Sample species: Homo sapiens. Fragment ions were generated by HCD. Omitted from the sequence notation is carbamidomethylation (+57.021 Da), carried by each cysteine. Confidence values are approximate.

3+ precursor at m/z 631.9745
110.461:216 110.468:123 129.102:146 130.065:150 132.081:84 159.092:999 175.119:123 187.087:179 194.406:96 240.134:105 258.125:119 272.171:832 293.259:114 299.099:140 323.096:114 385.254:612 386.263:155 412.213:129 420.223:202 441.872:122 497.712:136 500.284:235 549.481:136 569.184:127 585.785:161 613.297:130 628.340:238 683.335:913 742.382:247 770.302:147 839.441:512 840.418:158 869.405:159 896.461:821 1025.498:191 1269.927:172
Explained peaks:
175.119 y1 +R
272.171 y2 +P
385.254 y3 +L
500.284 y4 +D
628.340 y5 +Q
742.382 y6 +N
839.441 y7 +P
420.223 y7^2+
896.461 y8 +G
1025.498 y9 +E
683.335 b7
869.405 b8 +W
240.134 b2-H2O
258.125 internal AW
159.092 immonium W
ID: KEEGPAAWEGPNQDLPR
Estimated probability: 99%
Calculated mass: 1892.9017 Da | Precursor mass error: -0.0 ppm | Matched intensity: 68% | Source protein: CUE domain-containing protein 2 (CUEDC2, Q9H467) | Measured neutral mass: 1892.902 Da